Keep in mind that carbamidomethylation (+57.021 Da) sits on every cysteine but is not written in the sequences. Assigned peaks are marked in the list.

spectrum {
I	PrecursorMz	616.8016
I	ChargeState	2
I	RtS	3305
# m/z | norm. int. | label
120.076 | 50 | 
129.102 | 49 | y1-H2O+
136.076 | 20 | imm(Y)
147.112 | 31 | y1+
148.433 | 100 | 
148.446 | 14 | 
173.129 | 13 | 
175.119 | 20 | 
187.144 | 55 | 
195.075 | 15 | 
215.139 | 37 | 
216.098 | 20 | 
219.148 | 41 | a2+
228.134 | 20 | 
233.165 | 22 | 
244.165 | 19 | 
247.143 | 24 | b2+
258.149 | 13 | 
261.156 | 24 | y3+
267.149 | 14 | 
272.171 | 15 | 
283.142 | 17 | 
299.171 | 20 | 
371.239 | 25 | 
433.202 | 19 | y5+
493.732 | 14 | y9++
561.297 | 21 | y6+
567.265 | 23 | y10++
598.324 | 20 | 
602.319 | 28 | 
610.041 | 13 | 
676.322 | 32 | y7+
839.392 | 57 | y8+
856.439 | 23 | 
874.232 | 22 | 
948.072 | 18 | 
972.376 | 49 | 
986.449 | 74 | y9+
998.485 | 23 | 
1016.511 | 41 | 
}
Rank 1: VFFYDKGDGGK, very high
Monoisotopic mass: 1231.5873 Da
Precursor mass error: +1.1 ppm
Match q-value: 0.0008
Source protein: Cytosol aminopeptidase domain-containing protein (g.27273, A0A1B6GLC1)

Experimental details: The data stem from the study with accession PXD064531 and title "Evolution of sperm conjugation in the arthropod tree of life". Proteolysis: trypsin. Mass spectrometer used: Orbitrap Fusion Lumos.